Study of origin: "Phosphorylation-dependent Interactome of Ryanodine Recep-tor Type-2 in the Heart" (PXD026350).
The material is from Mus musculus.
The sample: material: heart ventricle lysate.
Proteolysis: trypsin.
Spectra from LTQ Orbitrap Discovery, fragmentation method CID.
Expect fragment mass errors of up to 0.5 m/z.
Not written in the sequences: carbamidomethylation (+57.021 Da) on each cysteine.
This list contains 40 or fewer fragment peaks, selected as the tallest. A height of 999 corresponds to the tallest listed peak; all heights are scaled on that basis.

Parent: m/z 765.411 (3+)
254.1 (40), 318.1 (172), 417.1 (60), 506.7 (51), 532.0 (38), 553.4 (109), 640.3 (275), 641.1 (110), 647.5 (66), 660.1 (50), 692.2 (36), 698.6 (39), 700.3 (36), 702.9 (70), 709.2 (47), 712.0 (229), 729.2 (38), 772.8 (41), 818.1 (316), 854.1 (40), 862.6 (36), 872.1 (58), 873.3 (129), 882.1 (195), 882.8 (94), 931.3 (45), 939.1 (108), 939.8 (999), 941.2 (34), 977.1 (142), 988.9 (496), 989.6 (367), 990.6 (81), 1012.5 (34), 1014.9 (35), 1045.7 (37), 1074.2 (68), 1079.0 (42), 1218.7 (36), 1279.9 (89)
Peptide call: M(+15.99)GLVDQLVE(+14.02)PLGPGIKSPEER
Certainty: probable, 90%
Modified residues: oxidation on M1 and methylation on E9
Elemental formula: C100H168N26O33S
Calculated monoisotopic mass: 2293.1988 Da
Intensity explained: 68%
Cleavages seen: 10 of 20
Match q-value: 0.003
Source protein: Trifunctional enzyme subunit alpha, mitochondrial (Hadha, Q8BMS1)
Protein's organism: Mus musculus
Observed mass: 2293.211 Da
Peak identities:
318.1 → b3
417.1 → b4
506.7 → y9^2+
532.0 → b5
640.3 → y12^2+
660.1 → b6
702.9 → y13-H2O^2+
712.0 → y13^2+
818.1 → y15^2+
873.3 → y16-H2O^2+ or y16-NH3^2+
882.1 → y16^2+
882.8 → b17^2+
939.8 → y17^2+
988.9 → y18^2+
1012.5 → y9
1045.7 → y19^2+
1074.2 → y20^2+
1279.9 → y12